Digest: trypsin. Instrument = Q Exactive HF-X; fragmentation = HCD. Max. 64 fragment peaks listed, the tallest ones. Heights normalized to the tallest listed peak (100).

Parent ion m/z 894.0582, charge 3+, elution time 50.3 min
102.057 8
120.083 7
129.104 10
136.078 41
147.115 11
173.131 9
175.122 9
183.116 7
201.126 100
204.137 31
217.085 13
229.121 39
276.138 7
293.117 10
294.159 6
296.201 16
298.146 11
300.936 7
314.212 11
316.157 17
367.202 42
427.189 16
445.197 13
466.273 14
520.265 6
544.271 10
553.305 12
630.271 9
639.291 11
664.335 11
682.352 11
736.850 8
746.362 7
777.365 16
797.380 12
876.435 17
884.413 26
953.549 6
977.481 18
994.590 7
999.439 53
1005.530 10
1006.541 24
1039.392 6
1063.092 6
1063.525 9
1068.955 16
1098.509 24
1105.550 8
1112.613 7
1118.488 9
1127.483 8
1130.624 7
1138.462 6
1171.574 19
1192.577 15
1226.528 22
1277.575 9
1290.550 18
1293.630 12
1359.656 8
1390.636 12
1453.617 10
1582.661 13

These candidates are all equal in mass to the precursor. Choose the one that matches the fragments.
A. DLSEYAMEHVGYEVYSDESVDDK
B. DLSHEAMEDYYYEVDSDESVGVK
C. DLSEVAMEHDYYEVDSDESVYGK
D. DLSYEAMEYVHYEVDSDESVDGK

DLSEVAMEHDYYEVDSDESVYGK, choice C.

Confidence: 99%
Assignments: 201.126 a2, 999.439 y9, 367.202 y3, 136.078 imm Y, 229.121 b2, 204.137 y2, 884.413 y8, 1098.509 y10, 1226.528 y21++, 1290.550 b11, 316.157 b3, 427.189 b4-H2O, 1068.955 y18++, 466.273 y4, 1582.661 b13, 445.197 b4, 217.085 internal SE, 797.380 y7, 553.305 y5, 147.115 y1, 298.146 b3-H2O, 682.352 y6, 664.335 y6-H2O, 1453.617 b12, 544.271 b5, 293.117 internal YE, 129.104 y1-H2O, 1118.488 y19++, 1127.483 b10, 102.057 imm E